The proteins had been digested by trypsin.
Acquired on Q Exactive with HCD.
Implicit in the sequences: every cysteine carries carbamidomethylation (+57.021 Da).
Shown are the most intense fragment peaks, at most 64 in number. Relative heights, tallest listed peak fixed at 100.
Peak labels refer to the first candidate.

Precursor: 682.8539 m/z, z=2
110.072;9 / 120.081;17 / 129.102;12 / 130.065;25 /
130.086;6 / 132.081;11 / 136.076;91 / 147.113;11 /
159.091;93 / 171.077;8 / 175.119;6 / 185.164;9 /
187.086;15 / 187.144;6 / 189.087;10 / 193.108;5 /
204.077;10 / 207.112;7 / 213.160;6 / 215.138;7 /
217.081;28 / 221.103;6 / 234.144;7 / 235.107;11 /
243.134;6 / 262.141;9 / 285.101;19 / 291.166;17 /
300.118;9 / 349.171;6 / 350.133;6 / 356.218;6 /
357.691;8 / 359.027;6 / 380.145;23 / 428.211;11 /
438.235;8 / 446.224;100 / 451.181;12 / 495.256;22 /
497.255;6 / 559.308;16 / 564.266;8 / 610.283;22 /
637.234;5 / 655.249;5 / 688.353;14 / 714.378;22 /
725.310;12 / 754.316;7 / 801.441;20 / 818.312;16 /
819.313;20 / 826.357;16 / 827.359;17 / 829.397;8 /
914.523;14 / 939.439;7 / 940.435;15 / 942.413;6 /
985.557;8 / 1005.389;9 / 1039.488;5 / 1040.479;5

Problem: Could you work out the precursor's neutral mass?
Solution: 1363.693 Da, calculated as (m/z − 1.00728) × 2.

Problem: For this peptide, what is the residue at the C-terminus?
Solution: Lysine, symbol K.

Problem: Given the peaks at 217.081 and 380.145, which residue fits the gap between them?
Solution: The interval measures 163.064 and matches tyrosine (Y), residue mass 163.063.

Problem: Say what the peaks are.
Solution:
* 147.113 = y1
* 262.141 = y2
* 349.171 = y3
* 446.224 = y4
* 559.308 = y5
* 688.353 = y6
* 801.441 = y7
* 914.523 = y8
* 985.557 = y9
* 217.081 = b2
* 380.145 = b3
* 451.181 = b4
* 564.266 = b5
* 129.102 = y1-H2O
* 130.086 = y1-NH3
* 428.211 = y4-H2O
* 189.087 = a2
* 207.112 = internal-YA-CO
* 215.138 = internal-LE-CO
* 235.107 = internal-YA
* 243.134 = internal-LE
* 300.118 = internal-PSD
* 350.133 = internal-DYA
* 356.218 = internal-LLE
* 136.076 = immonium Y

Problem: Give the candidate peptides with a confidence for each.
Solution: TDYALLEIPSDK (99%)

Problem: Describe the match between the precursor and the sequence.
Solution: A theoretical m/z of 682.8508 puts the error at +4.5 ppm.

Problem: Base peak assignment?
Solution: m/z 446.224 is labelled y4, which refers to the last 4 residues (PSDK), charge 1+.